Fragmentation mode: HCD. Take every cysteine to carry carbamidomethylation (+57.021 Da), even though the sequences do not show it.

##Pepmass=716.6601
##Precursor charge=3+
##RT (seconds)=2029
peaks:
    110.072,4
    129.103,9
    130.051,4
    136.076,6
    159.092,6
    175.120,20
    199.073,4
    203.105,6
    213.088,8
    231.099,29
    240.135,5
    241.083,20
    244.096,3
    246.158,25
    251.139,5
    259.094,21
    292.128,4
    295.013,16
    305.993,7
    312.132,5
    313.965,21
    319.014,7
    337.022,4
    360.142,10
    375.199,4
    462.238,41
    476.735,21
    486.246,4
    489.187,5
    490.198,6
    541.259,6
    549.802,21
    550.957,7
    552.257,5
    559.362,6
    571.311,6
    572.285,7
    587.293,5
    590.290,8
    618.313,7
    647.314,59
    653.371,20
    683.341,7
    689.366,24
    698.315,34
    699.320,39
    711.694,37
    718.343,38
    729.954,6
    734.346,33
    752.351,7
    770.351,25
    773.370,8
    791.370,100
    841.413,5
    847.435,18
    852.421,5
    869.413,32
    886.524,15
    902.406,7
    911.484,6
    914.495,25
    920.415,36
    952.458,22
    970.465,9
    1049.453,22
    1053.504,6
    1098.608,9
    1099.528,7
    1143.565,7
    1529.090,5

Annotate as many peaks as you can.
y1 (175.12); y2 (246.16); y3 (375.20); y4 (462.24); y5 (590.29); y6 (647.31); y7 (734.35); y8 (791.37); y9 (920.42); y10 (1049.45); b6 (699.32); b7 (770.35); b8 (869.41); b9 (970.47); b10 (1099.53); y5-H2O (572.29); y8-H2O (773.37); y9-H2O (902.41); b7-H2O (752.35); b9-H2O (952.46); int ET-CO (203.11); int ET-H2O (213.09); int ET (231.10); int EE-H2O (241.08); int EE (259.09); int TEE (360.14); int TEEE (489.19); W immonium (159.09)

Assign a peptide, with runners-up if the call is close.
WPETQGAVTEEEGSGQSEAR
Estimated confidence: 99%

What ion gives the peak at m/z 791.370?
The signal at m/z 791.370 is annotated y8: the last 8 residues (GSGQSEAR), charge 1+.